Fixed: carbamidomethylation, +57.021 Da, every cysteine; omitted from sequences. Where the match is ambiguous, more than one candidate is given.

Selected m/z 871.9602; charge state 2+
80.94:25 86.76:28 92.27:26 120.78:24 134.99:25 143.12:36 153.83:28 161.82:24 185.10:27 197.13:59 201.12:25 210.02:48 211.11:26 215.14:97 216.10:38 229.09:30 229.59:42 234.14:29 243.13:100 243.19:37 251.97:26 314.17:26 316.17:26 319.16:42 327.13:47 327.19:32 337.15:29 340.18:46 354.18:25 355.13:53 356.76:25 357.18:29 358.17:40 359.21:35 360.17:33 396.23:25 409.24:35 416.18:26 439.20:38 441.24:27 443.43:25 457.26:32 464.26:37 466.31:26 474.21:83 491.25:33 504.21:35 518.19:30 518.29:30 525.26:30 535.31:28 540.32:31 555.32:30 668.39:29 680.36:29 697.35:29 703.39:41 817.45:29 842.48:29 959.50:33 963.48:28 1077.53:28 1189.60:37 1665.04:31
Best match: ELALQINEVLEEAGSK
Confidence: high
Mods: none; Theoretical neutral mass: 1741.9098 Da; Precursor error: -2.3 ppm; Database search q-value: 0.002; Source protein: RNA helicase (CHLRE_12g539100v5, A0A2K3D5D3); Organism: Chlamydomonas reinhardtii; Neutral mass: 1741.906 Da
Peak identities:
80.94 25 ?
86.76 28 ?
92.27 26 ?
120.78 24 ?
134.99 25 ?
143.12 36 ?
153.83 28 ?
161.82 24 ?
185.10 27 ?
197.13 59 ?
201.12 25 ?
210.02 48 ?
211.11 26 ?
215.14 97 a2
216.10 38 ?
229.09 30 ?
229.59 42 ?
234.14 29 y2
243.13 100 b2
243.19 37 ?
251.97 26 ?
314.17 26 b3
316.17 26 ?
319.16 42 ?
327.13 47 ?
327.19 32 ?
337.15 29 ?
340.18 46 ?
354.18 25 ?
355.13 53 ?
356.76 25 ?
357.18 29 ?
358.17 40 ?
359.21 35 ?
360.17 33 ?
396.23 25 ?
409.24 35 b4-H2O
416.18 26 ?
439.20 38 ?
441.24 27 ?
443.43 25 ?
457.26 32 ?
464.26 37 ?
466.31 26 ?
474.21 83 y5-NH3
491.25 33 y5
504.21 35 ?
518.19 30 ?
518.29 30 ?
525.26 30 ?
535.31 28 ?
540.32 31 ?
555.32 30 b5
668.39 29 b6
680.36 29 ?
697.35 29 ?
703.39 41 ?
817.45 29 ?
842.48 29 ?
959.50 33 ?
963.48 28 ?
1077.53 28 ?
1189.60 37 ?
1665.04 31 ?

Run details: Sample source (organism): Chlamydomonas reinhardtii. The study examines how the green alga Chlamydomonas reinhardtii adapts to moderate salt stress, which raises neutral lipid content without slowing growth. Exponential-phase cultures were given 0.1 M NaCl or plain TAP medium for 24 hours, and the nuclear proteome was compared in three biological replicates per condition. The sample: strain: CC-503 cw92 mt+; material: cells; extract: nuclear proteins; medium: TAP medium; time: 24 h. The digestion used trypsin. These spectra were measured on maXis.